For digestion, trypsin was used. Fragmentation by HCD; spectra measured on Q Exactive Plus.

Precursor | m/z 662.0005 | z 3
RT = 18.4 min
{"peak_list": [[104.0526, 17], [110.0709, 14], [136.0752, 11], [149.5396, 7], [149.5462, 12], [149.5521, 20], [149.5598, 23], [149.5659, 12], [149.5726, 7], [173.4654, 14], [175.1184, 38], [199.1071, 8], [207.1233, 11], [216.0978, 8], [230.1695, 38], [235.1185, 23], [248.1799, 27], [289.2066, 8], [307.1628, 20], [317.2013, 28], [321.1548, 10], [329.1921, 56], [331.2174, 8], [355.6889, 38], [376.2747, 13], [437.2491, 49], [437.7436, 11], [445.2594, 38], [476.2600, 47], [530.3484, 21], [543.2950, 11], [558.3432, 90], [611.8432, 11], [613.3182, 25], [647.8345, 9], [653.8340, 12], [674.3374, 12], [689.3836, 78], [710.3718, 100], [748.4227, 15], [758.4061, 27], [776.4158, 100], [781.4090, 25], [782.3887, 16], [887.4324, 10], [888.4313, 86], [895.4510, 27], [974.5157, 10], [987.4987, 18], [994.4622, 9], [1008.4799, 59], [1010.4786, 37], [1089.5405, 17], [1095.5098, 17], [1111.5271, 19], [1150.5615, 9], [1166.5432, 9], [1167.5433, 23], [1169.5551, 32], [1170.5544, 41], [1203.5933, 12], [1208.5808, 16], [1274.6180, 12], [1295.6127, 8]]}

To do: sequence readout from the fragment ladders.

Neutral mass 1982.980 Da (precursor m/z 662.0005, 3+).

y ions, from the C-terminus, starting at water plus a proton (19.018):
y1 175.1184: +156.1006 = R
y3 329.1921: +154.0737 = a gap that may be G + P (this step gives no order)
y4 476.2600: +147.0679 = F
y5 613.3182: +137.0582 = H
y6 710.3718: +97.0536 = P
y7 781.4090: +71.0372 = A
y8 895.4510: +114.0420 = N
y9 1010.4786: +115.0276 = possibly D
y10 1111.5271: +101.0485 = T
y11 1208.5808: +97.0537 = P
y12 1295.6127: +87.0319 = S
The gap from the last y ion to the whole peptide (MH+) is 688.37, which corresponds to an unread stretch

Reading the b ions from the N-terminus, with a proton (1.007) as the start:
b1 331.2174: +330.2101 = T with the terminal +229.16
b2 445.2594: +114.0420 = N
b3 558.3432: +113.0838 = L/I
b4 689.3836: +131.0404 = M
b5 776.4158: +87.0322 = S
b7 974.5157: +198.0999 = a gap that may be P + T (this step gives no order)
b8 1089.5405: +115.0248 = possibly D
b9 1203.5933: +114.0528 = N
b10 1274.6180: +71.0247 = A

These singly charged ions give only part of the sequence: (+229.16)-TNLMSPT{115.0248}NAPHF{154.0737}R. I and L are not distinguished.

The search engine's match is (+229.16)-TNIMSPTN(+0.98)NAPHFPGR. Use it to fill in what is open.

The gap of 115.0248 is N(+0.98), calculated 115.027.
The gap of 154.0737 is PG, calculated 154.074.
Total: 1982.984 Da calculated, 1982.980 Da from the precursor.

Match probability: 0.98
Peaks accounted for: 104.0526 = M immonium | 110.0709 = H immonium | 175.1184 = y1 | 199.1071 = PT internal | 207.1233 = PH-CO internal | 230.1695 = cleaved tag | 235.1185 = PH internal | 307.1628 = y5^2 | 329.1921 = y3 | 331.2174 = b1 | 355.6889 = y6^2 | 445.2594 = b2 | 476.2600 = y4 | 530.3484 = a3 | 558.3432 = b3 | 613.3182 = y5 | 689.3836 = b4 | 710.3718 = y6 | 748.4227 = a5 | 758.4061 = b5-H2O | 776.4158 = b5 | 781.4090 = y7 | 895.4510 = y8 | 974.5157 = b7 | 1010.4786 = y9 | 1089.5405 = b8 | 1111.5271 = y10 | 1203.5933 = b9 | 1208.5808 = y11 | 1274.6180 = b10 | 1295.6127 = y12